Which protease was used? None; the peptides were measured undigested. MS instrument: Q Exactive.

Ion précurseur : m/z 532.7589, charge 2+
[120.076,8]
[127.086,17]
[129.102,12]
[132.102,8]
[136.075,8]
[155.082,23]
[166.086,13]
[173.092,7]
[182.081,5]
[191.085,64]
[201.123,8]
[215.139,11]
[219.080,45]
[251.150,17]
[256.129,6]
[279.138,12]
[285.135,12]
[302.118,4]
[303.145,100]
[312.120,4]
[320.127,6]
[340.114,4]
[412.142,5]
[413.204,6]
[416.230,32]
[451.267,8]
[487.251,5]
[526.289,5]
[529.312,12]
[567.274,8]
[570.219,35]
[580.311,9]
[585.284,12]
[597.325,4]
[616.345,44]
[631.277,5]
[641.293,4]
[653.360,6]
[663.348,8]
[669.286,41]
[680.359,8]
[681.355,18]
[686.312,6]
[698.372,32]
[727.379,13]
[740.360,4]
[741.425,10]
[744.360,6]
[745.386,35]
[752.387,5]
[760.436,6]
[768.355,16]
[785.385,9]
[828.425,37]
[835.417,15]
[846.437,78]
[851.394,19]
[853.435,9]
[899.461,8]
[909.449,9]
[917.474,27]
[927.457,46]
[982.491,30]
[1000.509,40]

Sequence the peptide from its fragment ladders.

The 2+ precursor at m/z 532.7589 corresponds to a neutral mass of 1063.503 Da.

Reading the y ions from the C-terminus, with water plus a proton (19.018) as the start:
y1 166.086: +147.068 = F
y2 303.145: +137.059 = H
y3 416.230: +113.085 = L/I
y4 529.312: +113.082 = L/I
y5 616.345: +87.033 = S
y6 745.386: +129.041 = E
y7 846.437: +101.051 = T
y8 917.474: +71.037 = A
Gap from the last y ion to MH+: 147.04 = M(+15.99)

The b series goes from the N-terminus, and its starting value is a proton (1.007):
b2 219.080: +218.073 = a gap that fits A + M(+15.99), or M + S (order open)
b3 320.127: +101.047 = T

The spectrum is assigned to M[Oxidation]ATESILHF, calculated mass 1063.501 Da. Note that the steps do not separate L from I.

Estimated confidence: 0.99
Labelled peaks: 155.082 b2-CH4SO, 166.086 y1, 173.092 internal AT, 191.085 a2, 201.123 internal SI, 219.080 b2, 251.150 internal LH, 256.129 b3-CH4SO, 285.135 y2-H2O, 302.118 b3-H2O, 303.145 y2, 320.127 b3, 416.230 y3, 451.267 internal SILH, 529.312 y4, 585.284 b6-CH4SO, 616.345 y5, 631.277 b6-H2O, 698.372 b7-CH4SO, 727.379 y6-H2O, 744.360 b7-H2O, 745.386 y6, 828.425 y7-H2O, 846.437 y7, 899.461 y8-H2O, 917.474 y8